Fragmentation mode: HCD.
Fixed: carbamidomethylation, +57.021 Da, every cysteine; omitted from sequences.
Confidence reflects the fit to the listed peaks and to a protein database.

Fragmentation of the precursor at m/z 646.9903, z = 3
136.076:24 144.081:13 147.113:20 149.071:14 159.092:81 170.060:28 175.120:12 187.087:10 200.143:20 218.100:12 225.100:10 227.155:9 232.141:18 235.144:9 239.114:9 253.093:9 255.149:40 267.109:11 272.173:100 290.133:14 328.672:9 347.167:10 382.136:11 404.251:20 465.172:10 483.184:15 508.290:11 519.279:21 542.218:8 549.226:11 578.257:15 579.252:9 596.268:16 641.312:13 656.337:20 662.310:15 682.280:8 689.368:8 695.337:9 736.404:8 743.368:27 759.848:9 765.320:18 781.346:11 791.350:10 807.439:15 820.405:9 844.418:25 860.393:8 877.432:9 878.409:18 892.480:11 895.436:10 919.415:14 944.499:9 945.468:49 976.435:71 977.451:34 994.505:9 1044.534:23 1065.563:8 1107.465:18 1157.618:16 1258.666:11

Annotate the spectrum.
y1 +K	147.113
y4 +ASV	404.251
y5 +D	519.279
y6 +H	656.337
y6²⁺	328.672
y7 +S	743.368
y8 +T	844.418
y9 +T	945.468
y10 +V	1044.534
y11 +L	1157.618
y12 +T	1258.666
y15²⁺ +DEH	820.405
b7	895.436
b8 +V	994.505
a2	272.173
parent-NH3³⁺	641.312
int. SH	225.100
int. HT	239.114
int. HD	253.093
int. EH	267.109
int. TTS	290.133
int. DEH	382.136
int. DEHT	483.184
immonium W	159.092

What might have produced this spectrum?
* WLDEHTLVTTSHDASVK, 99%